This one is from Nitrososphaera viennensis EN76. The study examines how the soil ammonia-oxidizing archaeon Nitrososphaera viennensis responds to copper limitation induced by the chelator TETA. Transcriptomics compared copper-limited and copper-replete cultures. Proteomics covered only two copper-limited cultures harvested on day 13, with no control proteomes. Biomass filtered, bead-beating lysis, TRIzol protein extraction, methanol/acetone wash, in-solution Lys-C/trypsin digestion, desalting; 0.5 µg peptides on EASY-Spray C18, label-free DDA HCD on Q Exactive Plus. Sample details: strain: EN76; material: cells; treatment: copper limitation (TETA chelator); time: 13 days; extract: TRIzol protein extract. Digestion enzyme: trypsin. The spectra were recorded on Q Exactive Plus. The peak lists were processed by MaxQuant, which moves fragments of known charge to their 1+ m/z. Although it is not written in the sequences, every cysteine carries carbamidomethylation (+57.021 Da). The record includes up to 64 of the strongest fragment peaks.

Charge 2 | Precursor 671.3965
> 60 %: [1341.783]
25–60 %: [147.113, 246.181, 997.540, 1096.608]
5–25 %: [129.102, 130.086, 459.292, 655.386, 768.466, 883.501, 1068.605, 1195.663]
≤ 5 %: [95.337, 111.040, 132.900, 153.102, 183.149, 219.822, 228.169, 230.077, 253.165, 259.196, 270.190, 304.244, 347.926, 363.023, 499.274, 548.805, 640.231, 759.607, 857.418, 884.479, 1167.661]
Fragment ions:
y1	147.113
y2	246.181
y4	459.292
b2	270.190
b6	655.386
b7	768.466
b8	883.501
b9	997.540
b9^2+	499.274
b10	1096.608
b10^2+	548.805
b11	1195.663
y1-18	129.102
y1-17	130.086
y2-18	228.169
b2-17	253.165
prec	1341.783
internal-DN	230.077
Putative peptide: IRISNAIDNVVK (0.99)
Mods: none | Calculated mass: 1340.7776 Da | Explained intensity: 89% | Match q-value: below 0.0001 | From protein: DUF432 domain-containing protein (NVIE_000120, A0A060HBN5) | Taxon: Nitrososphaera viennensis | Observed mass: 1340.778 Da | Stretches of unproven order: I1-R2, I3-A6